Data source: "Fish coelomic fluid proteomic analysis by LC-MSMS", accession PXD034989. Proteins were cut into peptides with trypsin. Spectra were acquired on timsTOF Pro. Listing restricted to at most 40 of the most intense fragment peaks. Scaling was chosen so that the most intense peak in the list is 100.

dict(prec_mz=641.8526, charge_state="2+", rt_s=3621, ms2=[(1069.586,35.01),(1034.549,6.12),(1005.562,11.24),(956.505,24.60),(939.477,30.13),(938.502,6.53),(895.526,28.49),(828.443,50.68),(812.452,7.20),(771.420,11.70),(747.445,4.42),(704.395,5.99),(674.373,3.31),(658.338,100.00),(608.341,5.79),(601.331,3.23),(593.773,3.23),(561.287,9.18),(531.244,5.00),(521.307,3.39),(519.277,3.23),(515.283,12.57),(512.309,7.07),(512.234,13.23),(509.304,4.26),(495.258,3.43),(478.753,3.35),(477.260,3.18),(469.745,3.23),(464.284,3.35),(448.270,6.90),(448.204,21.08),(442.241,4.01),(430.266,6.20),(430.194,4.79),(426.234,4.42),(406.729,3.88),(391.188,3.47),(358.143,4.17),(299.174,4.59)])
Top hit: NVLQGLPLGEDK, probability 99%
Mods: none | Precursor mass error: -1.7 ppm | Explained intensity: 69%
Fragment ions: y3 (391.188), y4-H2O (430.194), y4 (448.204), y9-H2O²⁺ (469.745), y9²⁺ (478.753), b5-NH3 (495.258), internal PLGED (512.234), y5 (561.287), b6-NH3 (608.341), y6 (658.338), y7 (771.420), y8 (828.443), y9-H2O (938.502), y9-NH3 (939.477), y9 (956.505), y10 (1069.586)